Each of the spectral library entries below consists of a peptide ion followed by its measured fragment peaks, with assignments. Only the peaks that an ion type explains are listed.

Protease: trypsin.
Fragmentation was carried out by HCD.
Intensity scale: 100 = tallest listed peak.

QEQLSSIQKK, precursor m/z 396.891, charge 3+
* 129.102 = 100 <y1-H2O+>
* 130.086 = 36 <y1-NH3+>
* 147.113 = 36 <y1+>
* 240.098 = 18 <b2-H2O+>
* 241.081 = 16 <b2-NH3+>
* 258.108 = 23 <b2+>
* 275.207 = 32 <y2+>
* 302.194 = 17 <y5++>
* 345.708 = 36 <y6++>
* 368.156 = 37 <b3-H2O+>
* 369.138 = 35 <b3-NH3+>
* 386.166 = 17 <b3+>
* 390.889 = 13 <parent-H2O+++>
* 403.265 = 28 <y3+>
* 457.278 = 25 <y8-H2O++>
* 457.768 = 30 <y8-NH3++>
* 516.351 = 30 <y4+>
* 603.381 = 20 <y5+>
* 690.416 = 48 <y6+>
Confidence: 99%